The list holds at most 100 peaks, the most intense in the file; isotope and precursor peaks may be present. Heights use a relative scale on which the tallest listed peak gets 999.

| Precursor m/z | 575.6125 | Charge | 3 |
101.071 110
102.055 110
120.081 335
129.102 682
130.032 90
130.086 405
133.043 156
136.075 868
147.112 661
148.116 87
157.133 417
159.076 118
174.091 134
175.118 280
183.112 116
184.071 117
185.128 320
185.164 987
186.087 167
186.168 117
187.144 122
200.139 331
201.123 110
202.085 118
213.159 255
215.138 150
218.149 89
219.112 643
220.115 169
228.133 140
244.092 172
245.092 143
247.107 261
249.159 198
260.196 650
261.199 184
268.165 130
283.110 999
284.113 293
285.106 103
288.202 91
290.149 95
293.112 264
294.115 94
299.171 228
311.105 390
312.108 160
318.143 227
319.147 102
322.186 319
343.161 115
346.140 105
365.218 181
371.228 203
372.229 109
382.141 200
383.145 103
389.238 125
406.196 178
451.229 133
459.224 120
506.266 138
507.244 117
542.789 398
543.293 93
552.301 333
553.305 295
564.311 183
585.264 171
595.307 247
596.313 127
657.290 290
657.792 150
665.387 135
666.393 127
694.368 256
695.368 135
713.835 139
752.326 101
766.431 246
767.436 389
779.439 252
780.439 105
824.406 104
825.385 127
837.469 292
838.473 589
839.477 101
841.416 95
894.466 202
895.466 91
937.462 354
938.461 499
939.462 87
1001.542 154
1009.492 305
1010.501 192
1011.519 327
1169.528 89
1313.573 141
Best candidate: IANLGSC(cam)N(deam)DSKLEFR 99%
Calculated monoisotopic mass: 1723.8199 Da | Error: -2.5 ppm | Bond coverage: 11 of 14 | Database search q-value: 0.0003 | Precursor neutral mass: 1723.816 Da
Ion assignments: immonium E 102.055, immonium F 120.081, immonium C(cam) 133.043, a2 157.133, y1 175.118, b2 185.128, b3 299.171, y2 322.186, y3 451.229, y4 564.311, y9++ 585.264, y11++ 657.290, y11++ 13C 657.792, y12++ 713.835, y6 779.439, y6 13C 780.439, y7 894.466, y7 13C 895.466, y8 1009.492, y8 13C 1010.501, y9 1169.528, y11 1313.573

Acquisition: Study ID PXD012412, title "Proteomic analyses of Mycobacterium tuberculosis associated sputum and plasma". The study's record names Mycobacterium tuberculosis and Homo sapiens. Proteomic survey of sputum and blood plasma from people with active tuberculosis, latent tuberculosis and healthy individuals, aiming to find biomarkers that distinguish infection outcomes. Proteins digested by filter-aided sample preparation (FASP) with trypsin; shotgun LC-MS/MS on an Ultimate 3000 nano-LC coupled to a Q Exactive mass spectrometer, data-dependent acquisition. The sample: extract: FASP tryptic digest. Digest: trypsin. The instrument was Q Exactive, and the fragmentation method was HCD.